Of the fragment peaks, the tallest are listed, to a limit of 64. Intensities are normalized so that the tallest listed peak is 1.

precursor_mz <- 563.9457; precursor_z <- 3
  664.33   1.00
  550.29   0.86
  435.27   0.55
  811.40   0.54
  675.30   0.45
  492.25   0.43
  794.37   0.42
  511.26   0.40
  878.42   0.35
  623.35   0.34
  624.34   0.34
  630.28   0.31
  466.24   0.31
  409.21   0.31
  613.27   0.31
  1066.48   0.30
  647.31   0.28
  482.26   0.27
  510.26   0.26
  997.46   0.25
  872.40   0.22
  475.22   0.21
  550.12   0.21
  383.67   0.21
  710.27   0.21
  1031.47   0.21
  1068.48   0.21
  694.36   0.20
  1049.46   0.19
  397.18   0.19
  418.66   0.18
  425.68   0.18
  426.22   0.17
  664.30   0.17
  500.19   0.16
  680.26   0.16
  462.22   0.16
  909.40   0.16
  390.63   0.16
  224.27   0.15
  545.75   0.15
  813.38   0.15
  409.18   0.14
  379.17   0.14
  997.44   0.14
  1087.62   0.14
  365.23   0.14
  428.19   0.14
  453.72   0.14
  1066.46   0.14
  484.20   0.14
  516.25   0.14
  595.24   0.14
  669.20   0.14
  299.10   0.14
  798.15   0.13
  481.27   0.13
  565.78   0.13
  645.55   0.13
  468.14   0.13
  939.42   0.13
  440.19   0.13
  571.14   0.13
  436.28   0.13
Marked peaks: no assignments
Candidate: not identified
Observed mass: 1688.815 Da

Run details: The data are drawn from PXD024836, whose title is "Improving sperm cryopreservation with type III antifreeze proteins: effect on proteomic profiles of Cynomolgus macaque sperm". Conditions of this sample: organism: Macaca fascicularis; material: sperm. Digestion protease: trypsin. MS/MS acquired on timsTOF Pro.